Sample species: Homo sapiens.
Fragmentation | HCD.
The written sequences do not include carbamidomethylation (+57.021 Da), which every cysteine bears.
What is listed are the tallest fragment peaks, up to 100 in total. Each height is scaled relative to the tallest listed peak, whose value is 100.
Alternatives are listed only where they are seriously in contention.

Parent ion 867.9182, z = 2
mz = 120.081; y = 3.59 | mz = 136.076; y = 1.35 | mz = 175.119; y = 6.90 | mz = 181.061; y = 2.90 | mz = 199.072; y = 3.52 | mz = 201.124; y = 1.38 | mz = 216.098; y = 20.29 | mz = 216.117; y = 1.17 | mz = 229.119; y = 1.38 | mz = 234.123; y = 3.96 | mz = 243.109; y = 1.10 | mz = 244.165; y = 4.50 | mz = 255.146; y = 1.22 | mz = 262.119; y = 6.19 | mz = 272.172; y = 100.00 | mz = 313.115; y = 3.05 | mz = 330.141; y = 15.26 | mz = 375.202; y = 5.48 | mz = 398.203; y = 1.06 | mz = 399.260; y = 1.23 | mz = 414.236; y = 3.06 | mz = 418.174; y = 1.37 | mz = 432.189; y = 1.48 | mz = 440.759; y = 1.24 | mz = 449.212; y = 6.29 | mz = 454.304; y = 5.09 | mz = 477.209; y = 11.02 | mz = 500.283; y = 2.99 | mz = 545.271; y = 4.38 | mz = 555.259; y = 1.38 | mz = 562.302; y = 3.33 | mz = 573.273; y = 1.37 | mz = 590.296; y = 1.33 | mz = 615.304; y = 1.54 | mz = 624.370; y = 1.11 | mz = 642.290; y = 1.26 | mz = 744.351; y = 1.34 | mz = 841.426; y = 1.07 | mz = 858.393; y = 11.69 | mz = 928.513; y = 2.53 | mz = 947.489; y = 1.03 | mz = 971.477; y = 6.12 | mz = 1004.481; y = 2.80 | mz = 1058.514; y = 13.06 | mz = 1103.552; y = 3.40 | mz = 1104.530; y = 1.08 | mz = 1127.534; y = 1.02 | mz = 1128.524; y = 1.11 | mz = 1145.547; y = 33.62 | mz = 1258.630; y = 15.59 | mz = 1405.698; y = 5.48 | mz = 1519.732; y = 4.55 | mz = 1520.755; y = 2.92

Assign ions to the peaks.
175.119 y1 | 272.172 y2 | 500.283 y4 | 615.304 y5 | 744.351 y6 | 858.393 y7 | 971.477 y8 | 1058.514 y9 | 1145.547 y10 | 573.273 y10++ | 1258.630 y11 | 1405.698 y12 | 1519.732 y13 | 216.098 b2 | 330.141 b3 | 477.209 b4 | 590.296 b5 | 255.146 y2-NH3 | 1127.534 y10-H2O | 1128.524 y10-NH3 | 199.072 b2-NH3 | 313.115 b3-NH3 | 449.212 a4 | 562.302 a5 | 201.124 int(LS) | 229.119 int(DI) | 234.123 int(NF-CO) | 243.109 int(QN) | 262.119 int(NF) | 375.202 int(NFL) | 120.081 imm F

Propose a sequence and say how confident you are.
SQNFLSSINEDIDPR, 99%